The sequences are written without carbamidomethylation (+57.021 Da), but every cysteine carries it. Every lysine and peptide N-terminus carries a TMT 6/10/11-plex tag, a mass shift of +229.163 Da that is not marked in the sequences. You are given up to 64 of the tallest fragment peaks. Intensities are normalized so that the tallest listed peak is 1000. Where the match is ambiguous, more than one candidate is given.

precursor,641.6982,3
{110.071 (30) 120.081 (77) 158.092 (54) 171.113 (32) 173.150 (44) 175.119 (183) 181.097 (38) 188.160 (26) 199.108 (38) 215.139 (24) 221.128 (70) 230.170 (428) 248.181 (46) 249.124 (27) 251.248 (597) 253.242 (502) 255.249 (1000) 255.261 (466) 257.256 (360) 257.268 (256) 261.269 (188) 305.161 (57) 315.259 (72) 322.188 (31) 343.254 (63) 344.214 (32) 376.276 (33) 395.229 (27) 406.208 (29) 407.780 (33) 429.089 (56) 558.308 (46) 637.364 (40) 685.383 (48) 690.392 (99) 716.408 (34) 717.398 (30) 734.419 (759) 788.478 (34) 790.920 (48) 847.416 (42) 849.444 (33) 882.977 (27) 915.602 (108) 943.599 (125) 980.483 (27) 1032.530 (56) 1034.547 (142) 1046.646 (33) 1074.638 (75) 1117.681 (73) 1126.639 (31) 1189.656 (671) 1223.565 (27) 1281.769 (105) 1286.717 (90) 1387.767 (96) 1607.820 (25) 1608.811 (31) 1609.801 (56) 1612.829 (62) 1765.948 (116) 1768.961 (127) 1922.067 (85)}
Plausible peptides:
1. IKNEMDPTLTFR (confident)
Modifications: only the fixed ones
Formula: C80[13C]8H145N19[15N]2O24S
Calculated monoisotopic mass: 1922.0701 Da
Precursor error: +1.4 ppm
Intensity explained: 39%
Bonds covered: 10 of 11
Protein: Succinate dehydrogenase [ubiquinone] iron-sulfur subunit, mitochondrial (A0A3Q2DLM1)
Organism: Cyprinodon variegatus
Order taken from the database: L9-T10
Fragment assignments:
{110.071 (30)(?) 120.081 (77)(immonium F) 158.092 (54)(y1-NH3) 171.113 (32)(?) 173.150 (44)(?) 175.119 (183)(y1) 181.097 (38)(?) 188.160 (26)(?) 199.108 (38)(?) 215.139 (24)(?) 221.128 (70)(?) 230.170 (428)(tag ion) 248.181 (46)(?) 249.124 (27)(?) 251.248 (597)(?) 253.242 (502)(?) 255.249 (1000)(?) 255.261 (466)(?) 257.256 (360)(?) 257.268 (256)(?) 261.269 (188)(?) 305.161 (57)(y2-NH3) 315.259 (72)(a1) 322.188 (31)(y2) 343.254 (63)(b1) 344.214 (32)(?) 376.276 (33)(?) 395.229 (27)(?) 406.208 (29)(y3-NH3) 407.780 (33)(b3(2+)) 429.089 (56)(?) 558.308 (46)(?) 637.364 (40)(y5) 685.383 (48)(b8-H2O(2+)) 690.392 (99)(?) 716.408 (34)(y6-H2O) 717.398 (30)(y6-NH3) 734.419 (759)(y6) 788.478 (34)(?) 790.920 (48)(y11(2+)) 847.416 (42)(?) 849.444 (33)(y7) 882.977 (27)(?) 915.602 (108)(a4) 943.599 (125)(b4) 980.483 (27)(y8) 1032.530 (56)(?) 1034.547 (142)(?) 1046.646 (33)(a5) 1074.638 (75)(b5) 1117.681 (73)(?) 1126.639 (31)(?) 1189.656 (671)(b6) 1223.565 (27)(y10) 1281.769 (105)(?) 1286.717 (90)(b7) 1387.767 (96)(b8) 1607.820 (25)(?) 1608.811 (31)(?) 1609.801 (56)(?) 1612.829 (62)(?) 1765.948 (116)(?) 1768.961 (127)(?) 1922.067 (85)(?)}

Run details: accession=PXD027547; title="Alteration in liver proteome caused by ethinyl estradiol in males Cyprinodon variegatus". Biological source: Cyprinodon variegatus. The sample: run type: fraction series; material: liver; sex: male; TMT mix: 5 ethinyl estradiol 100 ng/L pools and 5 solvent control (DMSO) pools; time: 7 days exposure. The protease used was trypsin. The mass spectrometer was LTQ Orbitrap Elite.